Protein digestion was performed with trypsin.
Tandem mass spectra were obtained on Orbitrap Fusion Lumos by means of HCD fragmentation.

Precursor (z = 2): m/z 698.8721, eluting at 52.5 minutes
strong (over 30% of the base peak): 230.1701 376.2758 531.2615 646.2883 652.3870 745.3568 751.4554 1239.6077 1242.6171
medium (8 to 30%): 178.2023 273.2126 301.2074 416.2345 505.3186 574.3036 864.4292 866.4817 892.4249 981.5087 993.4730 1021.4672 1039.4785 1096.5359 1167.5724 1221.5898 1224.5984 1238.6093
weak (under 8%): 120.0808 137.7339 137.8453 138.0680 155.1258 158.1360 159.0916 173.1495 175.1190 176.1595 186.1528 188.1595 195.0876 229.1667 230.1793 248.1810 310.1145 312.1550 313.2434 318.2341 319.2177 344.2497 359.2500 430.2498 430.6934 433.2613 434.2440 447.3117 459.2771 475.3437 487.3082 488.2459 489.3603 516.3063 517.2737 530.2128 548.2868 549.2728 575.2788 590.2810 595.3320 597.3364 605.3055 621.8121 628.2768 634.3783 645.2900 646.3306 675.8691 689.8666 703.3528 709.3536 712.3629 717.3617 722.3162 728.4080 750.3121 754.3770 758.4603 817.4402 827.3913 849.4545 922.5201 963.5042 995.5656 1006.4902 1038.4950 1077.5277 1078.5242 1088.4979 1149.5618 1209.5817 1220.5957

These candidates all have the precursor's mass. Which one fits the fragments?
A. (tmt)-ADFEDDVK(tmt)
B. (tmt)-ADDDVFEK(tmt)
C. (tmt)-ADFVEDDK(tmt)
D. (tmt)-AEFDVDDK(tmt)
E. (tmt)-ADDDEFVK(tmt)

B. b and y ions matched to peaks: 7 for A, 14 for B, 6 for C, 5 for D and 11 for E.

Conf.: 99%
Ion assignments:
imm. F 120.0808
tag ion 230.1701
a1 273.2126
b1 301.2074
y1-NH3 359.2500
y1 376.2758
b2 416.2345
y2-H2O 487.3082
y2 505.3186
b3 531.2615
b4-H2O 628.2768
y3-H2O 634.3783
b4 646.2883
y3 652.3870
precursor-H2O++ 689.8666
a5 717.3617
b5 745.3568
y4 751.4554
y5-NH3 849.4545
a6 864.4292
y5 866.4817
b6 892.4249
y6-H2O 963.5042
y6 981.5087
a7 993.4730
b7 1021.4672
y7-H2O 1078.5242
y7 1096.5359